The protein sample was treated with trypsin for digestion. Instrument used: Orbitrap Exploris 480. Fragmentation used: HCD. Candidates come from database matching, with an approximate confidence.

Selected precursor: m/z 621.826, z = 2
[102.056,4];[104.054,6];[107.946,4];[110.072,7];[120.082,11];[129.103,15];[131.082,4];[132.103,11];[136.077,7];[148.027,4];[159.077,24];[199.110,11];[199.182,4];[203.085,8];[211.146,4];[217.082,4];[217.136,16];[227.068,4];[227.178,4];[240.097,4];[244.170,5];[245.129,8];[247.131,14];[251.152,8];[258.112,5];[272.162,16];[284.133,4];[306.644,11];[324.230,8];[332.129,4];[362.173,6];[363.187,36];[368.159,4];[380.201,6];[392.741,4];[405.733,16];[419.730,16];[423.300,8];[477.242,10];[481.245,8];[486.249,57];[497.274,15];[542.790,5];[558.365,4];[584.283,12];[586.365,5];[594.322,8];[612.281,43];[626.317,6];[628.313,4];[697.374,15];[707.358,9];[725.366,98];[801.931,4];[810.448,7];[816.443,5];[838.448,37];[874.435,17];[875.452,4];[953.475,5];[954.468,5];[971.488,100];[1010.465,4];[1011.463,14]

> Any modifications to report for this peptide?
No, none.

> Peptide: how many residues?
Peptide length = 11 residues.

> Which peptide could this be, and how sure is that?
TGIPFTEHLID
Estimated probability: 99%

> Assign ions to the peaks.
* 102.056 = E immonium
* 110.072 = H immonium
* 120.082 = F immonium
* 131.082 = a2
* 159.077 = b2
* 244.170 = a3
* 247.131 = y2
* 272.162 = b3
* 368.159 = internal TEH
* 477.242 = y8-18^2
* 481.245 = internal TEHL
* 486.249 = y8^2
* 497.274 = y4
* 542.790 = y9^2
* 612.281 = internal PFTEH
* 626.317 = y5
* 725.366 = internal PFTEHL
* 874.435 = y7
* 953.475 = y8-18
* 971.488 = y8

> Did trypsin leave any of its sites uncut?
Zero.

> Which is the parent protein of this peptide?
Dissimilatory-type sulfite reductase subunit beta (dsrB, A0A6N7IRC3, Desulfofundulus thermobenzoicus), residues 353 to 363 (shared; other genes: 1).